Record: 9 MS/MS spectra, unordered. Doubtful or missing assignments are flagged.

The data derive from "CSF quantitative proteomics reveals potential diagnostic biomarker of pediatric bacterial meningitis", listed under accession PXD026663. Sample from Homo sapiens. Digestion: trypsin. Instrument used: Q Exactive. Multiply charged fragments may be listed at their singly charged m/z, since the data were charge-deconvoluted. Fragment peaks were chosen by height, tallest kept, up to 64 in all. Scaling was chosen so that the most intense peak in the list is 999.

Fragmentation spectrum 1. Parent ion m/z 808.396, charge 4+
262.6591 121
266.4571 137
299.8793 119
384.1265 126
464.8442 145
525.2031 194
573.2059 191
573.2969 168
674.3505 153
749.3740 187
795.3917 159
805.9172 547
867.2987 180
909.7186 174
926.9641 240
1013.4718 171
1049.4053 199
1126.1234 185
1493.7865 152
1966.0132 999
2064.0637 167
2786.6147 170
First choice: MPC[Carbamidomethyl]AEDYLSVVLNQLC[Carbamidomethyl]VLH[Carbamidomethyl]EKTPVSDR
Conf.: 20%
Alternatives: MPC[Carbamidomethyl]AEDYLSVVLNQLC[Carbamidomethyl]VLHEK[Carbamidomethyl]TPVSDR (10%); MPC[Carbamidomethyl]AEDYLSVVLNQLC[Carbamidomethyl]VLHE[Carbamidomethyl]KTPVSDR (5%)
The site of the modification is ambiguous.
Annotation (best match):
573.2969: y5
674.3505: y6
749.3740: y12^2+
805.9172: y13^2+
926.9641: y15^2+
1966.0132: y16
867.2987: b7
1049.4053: b9-18

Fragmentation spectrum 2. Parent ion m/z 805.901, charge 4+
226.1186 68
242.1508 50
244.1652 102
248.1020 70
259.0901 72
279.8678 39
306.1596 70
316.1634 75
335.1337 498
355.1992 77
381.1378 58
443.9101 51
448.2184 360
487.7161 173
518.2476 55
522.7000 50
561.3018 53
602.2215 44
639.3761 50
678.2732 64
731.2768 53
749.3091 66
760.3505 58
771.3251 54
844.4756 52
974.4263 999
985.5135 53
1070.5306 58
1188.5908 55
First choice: [Carbamidomethyl]-YNILPEKEEFPFALGVQTLPQTC[Carbamidomethyl]DEPK
Conf.: 40%
Annotation:
244.1652: y2
749.3091: y6
974.4263: y8
487.7161: y8^2+
335.1337: b2
448.2184: b3
561.3018: b4
355.1992: y3-18
226.1186: PQ internal
242.1508: ALG internal
259.0901: EE internal
316.1634: PFA internal
602.2215: PQTC[Carbamidomethyl]D internal
760.3505: PEKEEF internal

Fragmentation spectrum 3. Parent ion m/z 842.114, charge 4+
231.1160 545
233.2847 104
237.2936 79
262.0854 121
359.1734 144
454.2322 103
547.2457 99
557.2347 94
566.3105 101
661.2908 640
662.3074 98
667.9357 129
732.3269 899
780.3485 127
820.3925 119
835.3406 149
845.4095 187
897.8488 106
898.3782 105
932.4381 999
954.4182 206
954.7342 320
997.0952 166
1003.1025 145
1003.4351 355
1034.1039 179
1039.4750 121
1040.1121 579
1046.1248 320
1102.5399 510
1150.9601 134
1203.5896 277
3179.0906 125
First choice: MVQEQC[Carbamidomethyl]C[Carbamidomethyl]HSQLEELHC[Carbamidomethyl]ATGISLANEQDR with a sodium ion in place of a proton (+21.982 Da) (unlocalised)
Conf.: 40%
Annotation:
547.2457: y4
661.2908: y5
732.3269: y6
845.4095: y7
932.4381: y8
1102.5399: y10
1203.5896: y11
1039.4750: y18^2+
1003.1025: y25^3+
231.1160: b2
359.1734: b3
897.8488: b14^2+
1003.4351: y25^3+ M+1

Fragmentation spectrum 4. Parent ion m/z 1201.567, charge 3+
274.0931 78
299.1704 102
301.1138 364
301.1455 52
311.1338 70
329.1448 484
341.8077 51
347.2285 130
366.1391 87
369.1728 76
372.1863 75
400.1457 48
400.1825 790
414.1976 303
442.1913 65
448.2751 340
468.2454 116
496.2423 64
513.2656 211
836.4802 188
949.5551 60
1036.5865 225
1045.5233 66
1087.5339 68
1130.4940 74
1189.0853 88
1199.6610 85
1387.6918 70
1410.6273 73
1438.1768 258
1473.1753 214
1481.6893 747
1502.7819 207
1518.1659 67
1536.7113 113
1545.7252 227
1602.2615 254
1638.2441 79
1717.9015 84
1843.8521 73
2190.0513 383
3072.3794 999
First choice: VDNALQSGN[Ammonia-loss]SQESVTEQDSKDSTYSLSSTLTLSK
Conf.: 25%
Alternatives: VDNALQSGNSQ[Ammonia-loss]ESVTEQDSKDSTYSLSSTLTLSK (10%)
The site of the modification is ambiguous.
Annotation (best match):
347.2285: y3
448.2751: y4
836.4802: y8
949.5551: y9
1036.5865: y10
1199.6610: y11
1502.7819: y14
1717.9015: y16
1045.5233: y19^2+
1189.0853: y22^2+
1438.1768: y27^2+
1481.6893: y28^2+
1545.7252: y29^2+
1602.2615: y30^2+
329.1448: b3
400.1825: b4
513.2656: b5
1087.5339: y20-17^2+
1473.1753: y28-17^2+
3072.3794: y29-18
1536.7113: y29-18^2+
311.1338: b3-18
496.2423: b5-17
301.1455: a3
372.1863: a4
299.1704: NAL internal
301.1138: DNA internal
414.1976: DNAL internal

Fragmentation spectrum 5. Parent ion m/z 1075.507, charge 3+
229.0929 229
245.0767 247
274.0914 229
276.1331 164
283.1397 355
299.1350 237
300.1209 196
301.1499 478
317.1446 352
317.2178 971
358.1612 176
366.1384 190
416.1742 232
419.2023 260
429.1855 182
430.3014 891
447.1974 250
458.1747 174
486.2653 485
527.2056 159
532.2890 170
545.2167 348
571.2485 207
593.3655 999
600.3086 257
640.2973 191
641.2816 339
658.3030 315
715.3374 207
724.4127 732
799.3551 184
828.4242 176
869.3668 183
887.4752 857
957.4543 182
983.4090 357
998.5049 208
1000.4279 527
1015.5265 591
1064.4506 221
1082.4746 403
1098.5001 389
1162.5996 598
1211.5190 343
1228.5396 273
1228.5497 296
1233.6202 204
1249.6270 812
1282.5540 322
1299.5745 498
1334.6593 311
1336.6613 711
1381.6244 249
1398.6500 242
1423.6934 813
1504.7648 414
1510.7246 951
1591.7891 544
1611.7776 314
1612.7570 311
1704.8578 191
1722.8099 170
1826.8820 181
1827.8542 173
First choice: no reliable match

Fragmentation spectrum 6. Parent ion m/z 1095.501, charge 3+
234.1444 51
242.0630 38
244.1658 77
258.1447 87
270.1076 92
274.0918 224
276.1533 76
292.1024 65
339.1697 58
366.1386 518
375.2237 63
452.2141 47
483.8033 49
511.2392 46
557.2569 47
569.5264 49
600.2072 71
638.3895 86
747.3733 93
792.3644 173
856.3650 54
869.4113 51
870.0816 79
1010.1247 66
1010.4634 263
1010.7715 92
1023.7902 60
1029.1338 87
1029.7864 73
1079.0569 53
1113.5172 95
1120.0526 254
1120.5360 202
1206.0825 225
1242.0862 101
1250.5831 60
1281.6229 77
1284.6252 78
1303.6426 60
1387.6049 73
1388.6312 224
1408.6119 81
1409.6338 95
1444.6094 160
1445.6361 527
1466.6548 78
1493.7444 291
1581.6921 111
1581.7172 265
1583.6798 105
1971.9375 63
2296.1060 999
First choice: SLGPNSC[Carbamidomethyl]SAN[Deamidated]GPGLYLIHGPN[Deamidated]LYC[Carbamidomethyl]YSDVEK
Conf.: 55%
Alternatives: SLGPN[Deamidated]SC[Carbamidomethyl]SANGPGLYLIHGPN[Deamidated]LYC[Carbamidomethyl]YSDVEK (10%)
The site of the modification is ambiguous.
Annotation (best match):
276.1533: y2
375.2237: y3
1388.6312: y11
1445.6361: y12
1971.9375: y16
1120.0526: y19^2+
2296.1060: y20
1206.0825: y21^2+
1408.6119: y25^2+
258.1447: b3
452.2141: b5-17
856.3650: b9-18
270.1076: N[Deamidated]GP internal

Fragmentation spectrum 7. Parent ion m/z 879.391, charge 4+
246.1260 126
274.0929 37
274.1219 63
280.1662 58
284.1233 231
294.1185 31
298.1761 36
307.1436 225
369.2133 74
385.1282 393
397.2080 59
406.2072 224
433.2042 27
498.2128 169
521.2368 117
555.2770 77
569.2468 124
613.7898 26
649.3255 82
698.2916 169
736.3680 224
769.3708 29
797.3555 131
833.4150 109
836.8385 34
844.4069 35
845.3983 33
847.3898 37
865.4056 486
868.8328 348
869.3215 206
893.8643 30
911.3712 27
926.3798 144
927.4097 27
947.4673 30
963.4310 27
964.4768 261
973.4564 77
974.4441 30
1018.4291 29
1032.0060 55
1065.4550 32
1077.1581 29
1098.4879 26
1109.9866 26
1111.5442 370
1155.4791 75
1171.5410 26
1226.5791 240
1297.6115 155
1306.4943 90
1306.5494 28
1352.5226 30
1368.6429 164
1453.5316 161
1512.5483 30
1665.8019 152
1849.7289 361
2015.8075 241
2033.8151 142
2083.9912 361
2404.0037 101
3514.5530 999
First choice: unknown

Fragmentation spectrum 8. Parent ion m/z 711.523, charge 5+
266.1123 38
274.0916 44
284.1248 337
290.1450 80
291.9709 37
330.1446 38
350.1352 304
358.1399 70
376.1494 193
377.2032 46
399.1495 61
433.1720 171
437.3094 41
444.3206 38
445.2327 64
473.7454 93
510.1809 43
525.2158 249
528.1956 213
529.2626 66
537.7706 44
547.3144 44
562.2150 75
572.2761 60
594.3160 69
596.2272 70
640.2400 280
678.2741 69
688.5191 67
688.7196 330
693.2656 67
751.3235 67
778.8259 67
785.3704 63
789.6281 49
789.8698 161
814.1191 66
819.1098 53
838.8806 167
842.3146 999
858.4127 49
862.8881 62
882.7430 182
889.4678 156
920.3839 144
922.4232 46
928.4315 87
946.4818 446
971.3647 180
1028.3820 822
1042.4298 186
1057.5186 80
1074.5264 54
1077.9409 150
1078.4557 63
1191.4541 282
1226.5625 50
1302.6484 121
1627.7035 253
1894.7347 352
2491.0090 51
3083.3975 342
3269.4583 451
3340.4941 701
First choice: no confident match

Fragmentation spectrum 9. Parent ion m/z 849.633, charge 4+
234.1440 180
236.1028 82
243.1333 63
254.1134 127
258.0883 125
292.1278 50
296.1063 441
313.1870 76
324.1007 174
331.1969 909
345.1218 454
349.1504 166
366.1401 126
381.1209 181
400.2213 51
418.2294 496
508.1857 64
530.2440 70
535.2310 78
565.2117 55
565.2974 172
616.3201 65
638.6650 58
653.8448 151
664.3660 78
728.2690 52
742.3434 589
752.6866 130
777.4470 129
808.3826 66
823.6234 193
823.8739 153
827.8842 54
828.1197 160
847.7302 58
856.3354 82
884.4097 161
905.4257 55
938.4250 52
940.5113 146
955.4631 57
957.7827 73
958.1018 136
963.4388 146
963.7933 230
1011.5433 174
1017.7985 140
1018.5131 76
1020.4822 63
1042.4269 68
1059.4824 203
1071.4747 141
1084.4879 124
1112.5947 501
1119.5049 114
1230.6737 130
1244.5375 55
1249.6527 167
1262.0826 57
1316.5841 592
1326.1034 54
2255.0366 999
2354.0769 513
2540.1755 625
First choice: SPC[Carbamidomethyl]YGYQWVSEEHEEAH[Carbamidomethyl]HTAYLVFSPSK
Conf.: 20%
Alternatives: SPC[Carbamidomethyl]YGYQWVSEEH[Carbamidomethyl]EEAHHTAYLVFSPSK (20%); SPC[Carbamidomethyl]YGYQWVSEEHEE[Carbamidomethyl]AHHTAYLVFSPSK (10%); SPC[Carbamidomethyl]YGYQWVSEEHE[Carbamidomethyl]EAHHTAYLVFSPSK (10%)
The site of the modification is ambiguous.
Annotation (best match):
234.1440: y2
331.1969: y3
418.2294: y4
565.2974: y5
664.3660: y6
777.4470: y7
940.5113: y8
1011.5433: y9
1112.5947: y10
1249.6527: y11
955.4631: y16^2+
2255.0366: y19
2354.0769: y20
2540.1755: y21
963.4388: y24^3+
1017.7985: y25^3+
345.1218: b3
508.1857: b4
565.2117: b5
728.2690: b6
856.3354: b7
313.1870: y3-18
400.2213: y4-18
616.3201: y11-18^2+
1119.5049: y19-17^2+
1262.0826: y21-17^2+
1326.1034: y22-17^2+
258.0883: PC[Carbamidomethyl] internal
292.1278: YQ internal
296.1063: C[Carbamidomethyl]Y-28 internal
324.1007: C[Carbamidomethyl]Y internal
349.1504: GYQ internal
381.1209: C[Carbamidomethyl]YG internal
535.2310: GYQW internal